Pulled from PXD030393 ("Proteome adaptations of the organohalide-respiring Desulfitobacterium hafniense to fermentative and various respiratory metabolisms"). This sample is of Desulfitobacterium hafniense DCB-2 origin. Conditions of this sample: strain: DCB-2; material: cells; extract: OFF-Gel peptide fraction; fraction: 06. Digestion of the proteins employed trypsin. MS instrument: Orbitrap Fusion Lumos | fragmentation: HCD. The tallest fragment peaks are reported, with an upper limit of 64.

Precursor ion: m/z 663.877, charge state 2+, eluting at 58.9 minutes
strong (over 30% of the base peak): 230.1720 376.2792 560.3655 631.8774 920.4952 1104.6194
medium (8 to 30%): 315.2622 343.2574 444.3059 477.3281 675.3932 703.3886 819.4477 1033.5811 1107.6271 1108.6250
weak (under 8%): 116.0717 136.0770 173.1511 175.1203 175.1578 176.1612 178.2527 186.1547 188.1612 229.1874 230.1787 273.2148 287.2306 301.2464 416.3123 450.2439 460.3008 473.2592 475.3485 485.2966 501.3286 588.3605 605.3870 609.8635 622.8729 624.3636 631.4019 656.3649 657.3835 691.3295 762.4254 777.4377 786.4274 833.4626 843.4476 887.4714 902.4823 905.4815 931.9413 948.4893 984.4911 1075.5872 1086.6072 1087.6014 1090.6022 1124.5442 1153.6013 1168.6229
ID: (+229.16)-ITGSDM(+15.99)TK(+229.16)
Estimated confidence: near certain
Next best: none
Mods: a TMT 6/10/11-plex tag on the N-terminus, oxidation on M6 and a TMT 6/10/11-plex tag on K8
Chemical formula: C50[13C]8H101N11[15N]2O19S
Calculated mass: 1325.7266 Da
Matched intensity: 67%
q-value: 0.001
From protein: DNA-binding ferritin-like protein (Dps family) (Dhaf_1681, B8FPR3)
Residues: 7-14
Peak identities: 631.8774 precursor-CH4SO²⁺, 230.1720 intact tag, 920.4952 y7-CH4SO, 376.2792 y1, 560.3655 a4, 703.3886 b5, 315.2622 a1, 343.2574 b1, 675.3932 a5, 819.4477 y6-CH4SO, 477.3281 y2, 444.3059 b2, 460.3008 y2-NH3, 588.3605 b4, 786.4274 b6-CH4SO, 762.4254 y5-CH4SO, 501.3286 b3, 887.4714 b7-CH4SO, 984.4911 y7, 416.3123 a2, 624.3636 y3